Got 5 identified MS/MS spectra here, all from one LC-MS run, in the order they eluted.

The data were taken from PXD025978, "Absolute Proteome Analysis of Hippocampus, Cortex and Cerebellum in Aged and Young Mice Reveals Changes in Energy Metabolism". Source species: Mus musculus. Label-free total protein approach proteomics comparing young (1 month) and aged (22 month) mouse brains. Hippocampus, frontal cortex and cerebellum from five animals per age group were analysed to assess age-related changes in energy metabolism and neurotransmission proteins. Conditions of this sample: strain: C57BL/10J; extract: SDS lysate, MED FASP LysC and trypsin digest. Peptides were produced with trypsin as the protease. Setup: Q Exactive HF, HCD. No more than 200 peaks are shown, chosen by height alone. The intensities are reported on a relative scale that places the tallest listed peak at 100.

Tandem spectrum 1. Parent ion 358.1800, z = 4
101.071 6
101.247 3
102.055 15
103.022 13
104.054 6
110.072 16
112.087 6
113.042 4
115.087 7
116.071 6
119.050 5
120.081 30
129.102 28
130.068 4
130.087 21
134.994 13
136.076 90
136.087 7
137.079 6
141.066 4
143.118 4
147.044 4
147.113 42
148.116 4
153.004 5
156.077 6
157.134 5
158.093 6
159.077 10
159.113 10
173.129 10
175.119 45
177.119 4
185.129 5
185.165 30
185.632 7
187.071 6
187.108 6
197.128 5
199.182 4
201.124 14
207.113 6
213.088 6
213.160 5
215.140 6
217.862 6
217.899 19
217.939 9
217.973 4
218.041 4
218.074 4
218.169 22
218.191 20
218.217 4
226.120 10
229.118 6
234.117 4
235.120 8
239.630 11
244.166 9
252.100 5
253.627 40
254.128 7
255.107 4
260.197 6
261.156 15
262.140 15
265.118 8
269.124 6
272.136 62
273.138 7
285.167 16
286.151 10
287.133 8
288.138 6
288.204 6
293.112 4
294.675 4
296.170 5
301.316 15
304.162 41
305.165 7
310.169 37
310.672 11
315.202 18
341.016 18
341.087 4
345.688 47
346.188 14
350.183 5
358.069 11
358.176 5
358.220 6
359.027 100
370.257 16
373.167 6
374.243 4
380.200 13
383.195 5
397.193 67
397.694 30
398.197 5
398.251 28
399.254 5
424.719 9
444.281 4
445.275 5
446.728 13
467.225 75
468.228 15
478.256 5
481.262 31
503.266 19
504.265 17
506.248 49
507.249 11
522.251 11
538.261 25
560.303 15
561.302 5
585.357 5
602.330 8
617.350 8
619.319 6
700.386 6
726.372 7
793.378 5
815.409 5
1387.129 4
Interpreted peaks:
175.12 y1 +R
304.16 y2 +E
467.23 y3 +Y
234.12 y3^2
538.26 y4 +A
272.14 b2 +RD
506.25 b4 +PH
253.63 b4^2
310.17 b5^2 +L
207.11 b5^3
345.69 b6^2 +A
793.38 b7 +C
397.19 b7^2
446.73 b8^2 +V
158.09 y1-17
286.15 y2-18
287.13 y2-17
619.32 y5-18
255.11 b2-17
478.26 a4
157.13 internal-LA-28
185.13 internal-LA
213.09 internal-DP
235.12 internal-PH
265.12 internal-YE-28
288.14 internal-LAC
293.11 internal-YE
522.25 internal-PHLAC
102.06 imm(E)
110.07 imm(H)
112.09 imm(R-17)
136.08 imm(Y)
137.08 imm(Y) isotope
254.13 b4^2 isotope
273.14 b2 isotope
305.17 y2 isotope
310.67 b5^2 isotope
346.19 b6^2 isotope
397.69 b7^2 isotope
398.20 b7^2 2nd isotope
468.23 y3 isotope
507.25 b4 isotope
Likeliest peptide: RDPHLACVAYER
Estimated confidence: secure, 99%
Neutral mass: 1428.691 Da

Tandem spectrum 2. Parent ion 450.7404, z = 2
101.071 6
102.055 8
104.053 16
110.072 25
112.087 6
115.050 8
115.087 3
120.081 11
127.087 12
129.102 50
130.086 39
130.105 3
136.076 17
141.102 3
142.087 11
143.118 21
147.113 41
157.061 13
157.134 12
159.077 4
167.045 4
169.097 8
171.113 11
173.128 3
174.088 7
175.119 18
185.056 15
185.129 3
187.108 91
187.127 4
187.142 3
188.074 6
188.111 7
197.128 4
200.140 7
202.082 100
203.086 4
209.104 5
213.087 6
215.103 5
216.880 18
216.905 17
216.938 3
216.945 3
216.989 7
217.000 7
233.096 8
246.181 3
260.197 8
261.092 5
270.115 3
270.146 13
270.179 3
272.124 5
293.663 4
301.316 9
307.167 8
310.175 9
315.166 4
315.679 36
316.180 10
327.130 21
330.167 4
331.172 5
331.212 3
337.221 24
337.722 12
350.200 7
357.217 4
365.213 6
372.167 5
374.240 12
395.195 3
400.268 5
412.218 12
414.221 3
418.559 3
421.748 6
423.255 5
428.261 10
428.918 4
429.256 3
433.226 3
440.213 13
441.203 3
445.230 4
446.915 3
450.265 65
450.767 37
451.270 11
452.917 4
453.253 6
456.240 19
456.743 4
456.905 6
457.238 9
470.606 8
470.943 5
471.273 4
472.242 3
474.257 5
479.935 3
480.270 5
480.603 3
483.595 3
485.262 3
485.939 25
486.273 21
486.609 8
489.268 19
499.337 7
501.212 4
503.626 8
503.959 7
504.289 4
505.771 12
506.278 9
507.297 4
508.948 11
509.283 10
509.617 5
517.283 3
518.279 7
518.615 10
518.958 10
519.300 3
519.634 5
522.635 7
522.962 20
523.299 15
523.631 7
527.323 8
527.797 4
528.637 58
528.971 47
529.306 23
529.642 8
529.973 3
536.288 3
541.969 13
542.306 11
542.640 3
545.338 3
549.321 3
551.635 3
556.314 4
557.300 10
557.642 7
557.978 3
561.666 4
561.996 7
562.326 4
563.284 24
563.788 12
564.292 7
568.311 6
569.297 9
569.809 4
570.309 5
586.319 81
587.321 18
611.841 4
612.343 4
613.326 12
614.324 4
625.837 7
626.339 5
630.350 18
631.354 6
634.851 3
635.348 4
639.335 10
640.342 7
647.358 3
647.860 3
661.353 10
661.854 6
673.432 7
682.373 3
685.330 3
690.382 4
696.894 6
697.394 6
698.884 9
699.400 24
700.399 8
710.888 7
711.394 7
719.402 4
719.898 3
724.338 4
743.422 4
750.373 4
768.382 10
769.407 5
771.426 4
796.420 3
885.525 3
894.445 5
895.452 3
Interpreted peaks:
147.11 y1 +K
260.20 y2 +L
374.24 y3 +N
489.27 y4 +D
586.32 y5 +P
293.66 y5^2
699.40 y6 +L
202.08 b2 +SN
315.17 b3 +L
412.22 b4 +P
129.10 y1-18
130.09 y1-17
357.22 y3-17
472.24 y4-17
568.31 y5-18
569.30 y5-17
682.37 y6-17
796.42 y7-17
185.06 b2-17
395.20 b4-17
174.09 a2
327.13 internal-PDN
440.21 internal-NLPD
130.11 y1-18 isotope
203.09 b2 isotope
587.32 y5 isotope
700.40 y6 isotope
Likeliest peptide: SNLPDNLK
Estimated confidence: probable, 90%
Protein: Cytoplasmic dynein 1 heavy chain 1 (Dync1h1, Q9JHU4)
Protein positions: 2024-2031
Neutral mass: 899.466 Da

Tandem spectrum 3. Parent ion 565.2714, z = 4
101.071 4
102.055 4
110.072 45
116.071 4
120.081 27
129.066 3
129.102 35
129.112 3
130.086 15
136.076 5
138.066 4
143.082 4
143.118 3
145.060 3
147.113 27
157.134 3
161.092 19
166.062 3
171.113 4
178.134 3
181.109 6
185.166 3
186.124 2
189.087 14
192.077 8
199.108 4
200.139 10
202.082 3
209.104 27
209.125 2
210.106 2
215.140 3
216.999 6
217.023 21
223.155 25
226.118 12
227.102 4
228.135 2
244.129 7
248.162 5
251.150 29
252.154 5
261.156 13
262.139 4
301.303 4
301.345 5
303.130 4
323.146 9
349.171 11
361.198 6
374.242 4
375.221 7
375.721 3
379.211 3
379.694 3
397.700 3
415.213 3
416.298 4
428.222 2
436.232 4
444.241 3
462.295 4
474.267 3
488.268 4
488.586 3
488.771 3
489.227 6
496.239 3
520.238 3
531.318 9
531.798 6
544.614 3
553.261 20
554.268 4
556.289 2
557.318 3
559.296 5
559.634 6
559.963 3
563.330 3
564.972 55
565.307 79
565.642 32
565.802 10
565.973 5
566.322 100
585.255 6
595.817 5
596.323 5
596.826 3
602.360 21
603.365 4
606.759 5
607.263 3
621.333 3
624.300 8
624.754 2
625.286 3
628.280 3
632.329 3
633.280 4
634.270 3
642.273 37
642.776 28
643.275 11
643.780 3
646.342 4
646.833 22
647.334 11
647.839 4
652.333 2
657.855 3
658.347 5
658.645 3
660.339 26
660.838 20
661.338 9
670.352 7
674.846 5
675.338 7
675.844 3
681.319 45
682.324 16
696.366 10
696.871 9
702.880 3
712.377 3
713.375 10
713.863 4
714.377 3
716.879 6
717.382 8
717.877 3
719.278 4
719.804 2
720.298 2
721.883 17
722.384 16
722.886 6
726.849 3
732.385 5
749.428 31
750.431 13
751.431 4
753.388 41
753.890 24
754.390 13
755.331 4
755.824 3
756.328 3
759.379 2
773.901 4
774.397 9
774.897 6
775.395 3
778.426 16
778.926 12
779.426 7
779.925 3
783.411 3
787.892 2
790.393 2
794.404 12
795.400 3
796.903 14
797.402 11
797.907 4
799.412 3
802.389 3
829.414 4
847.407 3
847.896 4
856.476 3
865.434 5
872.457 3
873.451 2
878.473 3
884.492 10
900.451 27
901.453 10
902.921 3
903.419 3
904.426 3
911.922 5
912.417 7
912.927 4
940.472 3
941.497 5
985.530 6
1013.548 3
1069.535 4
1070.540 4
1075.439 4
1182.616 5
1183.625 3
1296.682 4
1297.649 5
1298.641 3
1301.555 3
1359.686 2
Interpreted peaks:
147.11 y1 +K
416.30 y3 +RL
531.32 y4 +D
602.36 y5 +A
749.43 y6 +F
375.22 y6^2
878.47 y7 +E
488.27 y8^2 +P
732.39 y12^2
488.59 y12^3
847.41 y14^2 +DD
911.92 y15^2 +E
209.10 b2 +AH
323.15 b3 +N
436.23 b4 +I
585.26 b10^2
642.27 b11^2 +N
755.33 b13^2 +PE
129.10 y1-18
130.09 y1-17
200.14 y3-17^2
1359.69 y11-17
902.92 y15-18^2
633.28 b11-18^2
181.11 a2
489.23 internal-SRMN
102.06 imm(E)
110.07 imm(H)
120.08 imm(F)
129.11 imm(R)
210.11 b2 isotope
375.72 y6^2 isotope
488.77 y8^2 isotope
603.37 y5 isotope
642.78 b11^2 isotope
643.28 b11^2 2nd isotope
643.78 b11^2 3rd isotope
750.43 y6 isotope
751.43 y6 2nd isotope
903.42 y15-18^2 isotope
912.42 y15^2 isotope
Likeliest peptide: AHNIEDDSRMNPEFADRLK
Estimated confidence: secure, 99%
Protein: ERC protein 2 (Erc2, Q6PH08)
Protein positions: 688-706
Neutral mass: 2257.056 Da
Probably mixed in: TSNVAREAALGAGFSDK/3 at m/z 565.29, with b2 189.09, y2 262.14, b3 303.13, y3 349.17, y4 496.24, y5 553.26, y6 624.30, y7 681.32, y8 794.40, b8 829.41, b9 900.45

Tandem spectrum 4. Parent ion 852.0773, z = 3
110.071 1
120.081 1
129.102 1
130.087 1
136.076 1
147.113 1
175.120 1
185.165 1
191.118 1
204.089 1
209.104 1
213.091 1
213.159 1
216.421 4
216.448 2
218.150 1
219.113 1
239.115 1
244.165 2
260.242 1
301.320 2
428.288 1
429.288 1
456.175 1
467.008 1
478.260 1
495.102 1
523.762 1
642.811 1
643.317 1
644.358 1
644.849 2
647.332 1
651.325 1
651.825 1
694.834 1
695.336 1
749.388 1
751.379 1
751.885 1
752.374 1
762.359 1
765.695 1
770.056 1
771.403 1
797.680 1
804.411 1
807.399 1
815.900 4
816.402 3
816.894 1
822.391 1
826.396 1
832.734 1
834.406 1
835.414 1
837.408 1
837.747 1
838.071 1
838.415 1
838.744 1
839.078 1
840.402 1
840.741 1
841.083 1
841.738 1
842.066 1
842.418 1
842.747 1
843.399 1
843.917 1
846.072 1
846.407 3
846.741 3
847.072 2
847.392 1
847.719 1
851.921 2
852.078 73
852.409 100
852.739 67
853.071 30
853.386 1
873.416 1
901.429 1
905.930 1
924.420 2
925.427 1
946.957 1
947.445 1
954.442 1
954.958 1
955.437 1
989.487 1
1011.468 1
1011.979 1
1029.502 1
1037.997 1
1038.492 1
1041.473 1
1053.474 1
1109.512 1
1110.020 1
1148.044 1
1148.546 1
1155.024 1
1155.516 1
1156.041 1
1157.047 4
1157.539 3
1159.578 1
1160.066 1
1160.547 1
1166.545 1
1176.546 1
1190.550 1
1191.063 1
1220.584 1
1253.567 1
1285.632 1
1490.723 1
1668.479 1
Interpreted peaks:
175.12 y1 +R
647.33 y6
762.36 y7 +D
523.76 y9^2 +QR
651.33 y12^2 +PSA
694.83 y13^2 +S
751.38 y14^2 +L
815.90 y15^2 +E
873.42 y16^2 +D
946.96 y17^2 +F
1011.47 y18^2 +E
219.11 b2 +AF
924.42 b8
1053.47 b9 +E
1166.55 b10 +L
1253.57 b11 +S
954.44 b17^2
1041.47 b19^2 +AC
1155.02 b21^2 +LN
1190.55 b22^2 +A
901.43 y8-17
1029.50 y9-17
642.81 y12-17^2
807.40 y15-17^2
1109.51 y20-17^2
191.12 a2
846.07 p-18^3
846.41 p-17^3
852.08 p^3
120.08 imm(F)
643.32 y12-17^2 isotope
651.83 y12^2 isotope
695.34 y13^2 isotope
751.89 y14^2 isotope
816.40 y15^2 isotope
846.74 p-17^3 isotope
847.07 p-17^3 2nd isotope
852.41 p^3 isotope
852.74 p^3 2nd isotope
853.07 p^3 3rd isotope
925.43 b8 isotope
1110.02 y20-17^2 isotope
1155.52 b21^2 isotope
Likeliest peptide: AFTGREFDELSPSAQRDACLNAR
Estimated confidence: secure, 99%
Protein: Sarcoplasmic/endoplasmic reticulum calcium ATPase 2 (Atp2a2, O55143)
Protein positions: 651-673
Neutral mass: 2553.210 Da

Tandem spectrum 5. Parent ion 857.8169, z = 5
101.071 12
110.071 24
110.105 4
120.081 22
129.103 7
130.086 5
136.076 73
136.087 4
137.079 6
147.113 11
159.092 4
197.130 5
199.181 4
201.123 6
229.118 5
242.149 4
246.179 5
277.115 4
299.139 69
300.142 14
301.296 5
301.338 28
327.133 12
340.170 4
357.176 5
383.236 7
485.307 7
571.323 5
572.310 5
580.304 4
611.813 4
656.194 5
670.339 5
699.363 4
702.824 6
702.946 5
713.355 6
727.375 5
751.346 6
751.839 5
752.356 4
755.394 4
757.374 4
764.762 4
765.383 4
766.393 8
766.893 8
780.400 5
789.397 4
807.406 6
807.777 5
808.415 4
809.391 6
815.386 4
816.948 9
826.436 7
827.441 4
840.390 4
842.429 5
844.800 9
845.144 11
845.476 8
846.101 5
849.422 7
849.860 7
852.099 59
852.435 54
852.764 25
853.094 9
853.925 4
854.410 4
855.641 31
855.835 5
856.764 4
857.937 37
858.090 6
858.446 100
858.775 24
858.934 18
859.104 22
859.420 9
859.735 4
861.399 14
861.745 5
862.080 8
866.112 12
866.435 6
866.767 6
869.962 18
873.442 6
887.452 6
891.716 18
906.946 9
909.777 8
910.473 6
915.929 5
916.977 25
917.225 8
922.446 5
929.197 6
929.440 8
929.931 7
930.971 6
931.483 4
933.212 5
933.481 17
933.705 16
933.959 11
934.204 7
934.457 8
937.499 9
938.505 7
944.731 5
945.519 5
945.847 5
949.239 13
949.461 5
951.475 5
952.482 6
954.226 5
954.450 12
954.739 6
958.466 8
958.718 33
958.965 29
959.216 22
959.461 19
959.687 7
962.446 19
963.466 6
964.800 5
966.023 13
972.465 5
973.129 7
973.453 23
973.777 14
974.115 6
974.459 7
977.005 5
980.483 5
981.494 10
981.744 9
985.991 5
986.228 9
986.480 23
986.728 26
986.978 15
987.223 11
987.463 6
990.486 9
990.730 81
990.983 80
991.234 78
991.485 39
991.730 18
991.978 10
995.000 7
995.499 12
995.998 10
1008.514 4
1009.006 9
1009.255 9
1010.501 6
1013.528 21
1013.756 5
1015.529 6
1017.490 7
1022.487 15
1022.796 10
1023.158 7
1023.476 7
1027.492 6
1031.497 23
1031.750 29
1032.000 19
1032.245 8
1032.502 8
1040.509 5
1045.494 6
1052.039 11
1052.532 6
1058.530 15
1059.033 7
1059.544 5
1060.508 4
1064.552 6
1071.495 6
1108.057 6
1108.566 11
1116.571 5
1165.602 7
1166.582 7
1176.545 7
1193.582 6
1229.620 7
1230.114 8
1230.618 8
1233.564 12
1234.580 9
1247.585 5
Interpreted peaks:
147.11 y1 +K
246.18 y2 +V
383.24 y3 +H
713.36 y6 +SQD
357.18 y6^2
826.44 y7 +I
1233.56 y10 +YED
751.35 y12^2 +HM
915.93 y15^2 +TVE
972.47 y16^2 +L
861.40 y21^3
973.13 y24^3 +GYD
327.13 b2 +YY
809.39 b6
1108.57 b8 +LW
129.10 y1-18
130.09 y1-17
963.47 y16-18^2
299.14 a2
854.41 p-17^5
101.07 imm(Q)
110.07 imm(H)
120.08 imm(F)
136.08 imm(Y)
159.09 imm(W)
137.08 imm(Y) isotope
300.14 a2 isotope
827.44 y7 isotope
Likeliest peptide: YYQTPRLWLFGYDEQRQPLTVEHMYEDISQDHVK
Estimated confidence: probable, 90%
Protein: Ubiquitin-like-conjugating enzyme ATG3 (Atg3, Q9CPX6)
Protein positions: 209-242
Neutral mass: 4284.048 Da